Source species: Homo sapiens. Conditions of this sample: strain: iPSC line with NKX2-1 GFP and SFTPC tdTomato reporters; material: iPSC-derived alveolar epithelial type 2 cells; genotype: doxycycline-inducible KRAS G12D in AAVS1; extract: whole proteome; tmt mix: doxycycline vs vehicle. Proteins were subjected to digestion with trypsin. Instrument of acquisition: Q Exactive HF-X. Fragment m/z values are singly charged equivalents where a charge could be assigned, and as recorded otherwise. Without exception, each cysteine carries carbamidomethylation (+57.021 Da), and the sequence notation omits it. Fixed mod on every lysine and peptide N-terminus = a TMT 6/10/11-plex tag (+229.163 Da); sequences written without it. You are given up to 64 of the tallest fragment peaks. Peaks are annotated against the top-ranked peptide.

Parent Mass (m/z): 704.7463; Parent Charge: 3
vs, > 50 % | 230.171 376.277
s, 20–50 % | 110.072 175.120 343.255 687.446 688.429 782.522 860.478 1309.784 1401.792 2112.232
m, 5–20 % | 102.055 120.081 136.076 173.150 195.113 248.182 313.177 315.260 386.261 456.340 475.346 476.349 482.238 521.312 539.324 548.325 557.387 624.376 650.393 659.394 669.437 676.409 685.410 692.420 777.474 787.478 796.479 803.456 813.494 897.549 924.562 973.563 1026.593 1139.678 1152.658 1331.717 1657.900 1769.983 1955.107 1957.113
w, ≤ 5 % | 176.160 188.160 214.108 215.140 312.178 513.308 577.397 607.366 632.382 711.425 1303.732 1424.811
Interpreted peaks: E immonium 102.055; H immonium 110.072; y1 175.120; whole tag 230.171; y2 312.178; a1 315.260; b1 343.255; b2 456.340; b3 557.387; y3 669.437; b4 688.429; y4 782.522; b5 803.456; b6 860.478; y5 897.549; b7 973.563; y6 1026.593; y7 1139.678; y9 1309.784; y10 1424.811; y13 1769.983; p 2112.232
Sequence: ILTMDGLIEDIKHR [almost certain]
Chemical formula: C88[13C]8H164N22[15N]2O26S; Theoretical neutral mass: 2111.2178 Da; Precursor error: -0.4 ppm; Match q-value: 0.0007; Protein: Small ribosomal subunit protein bS21m (MRPS21, P82921); Precursor neutral mass: 2111.217 Da